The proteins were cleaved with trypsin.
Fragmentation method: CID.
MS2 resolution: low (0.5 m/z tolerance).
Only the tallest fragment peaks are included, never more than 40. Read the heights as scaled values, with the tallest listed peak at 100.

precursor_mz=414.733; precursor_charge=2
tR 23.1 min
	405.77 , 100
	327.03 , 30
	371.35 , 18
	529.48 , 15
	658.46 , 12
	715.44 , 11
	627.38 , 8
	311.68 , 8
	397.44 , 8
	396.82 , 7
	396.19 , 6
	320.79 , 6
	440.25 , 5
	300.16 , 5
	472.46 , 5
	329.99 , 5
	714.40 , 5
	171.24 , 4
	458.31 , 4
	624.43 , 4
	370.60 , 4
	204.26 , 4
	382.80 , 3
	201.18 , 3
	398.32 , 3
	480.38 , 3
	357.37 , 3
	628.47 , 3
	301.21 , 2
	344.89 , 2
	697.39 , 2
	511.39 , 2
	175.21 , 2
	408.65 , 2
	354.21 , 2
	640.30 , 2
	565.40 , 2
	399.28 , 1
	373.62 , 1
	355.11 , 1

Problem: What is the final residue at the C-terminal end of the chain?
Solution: Residue: arginine (R).

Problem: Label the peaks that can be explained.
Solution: 175.21 y1 +R, 371.35 y3 +PV, 472.46 y4 +T, 529.48 y5 +G, 658.46 y6 +E, 715.44 y7 +G, 171.24 b2 +LG, 300.16 b3 +E, 357.37 b4 +G, 458.31 b5 +T, 511.39 y5-H2O, 697.39 y7-H2O, 440.25 b5-H2O, 405.77 precursor-H2O^2

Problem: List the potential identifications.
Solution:
- LGEGTPVR (0.99)

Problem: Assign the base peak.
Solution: What appears at m/z 405.77 is precursor-H2O^2, namely the whole peptide after loss of water.

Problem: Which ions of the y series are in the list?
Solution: y1, y3, y4, y5, y6 and y7.

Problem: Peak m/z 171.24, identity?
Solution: The annotation at m/z 171.24 is b2, which stands for the first 2 residues (LG), charge 1+.

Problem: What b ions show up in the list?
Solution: b2, b3, b4 and b5.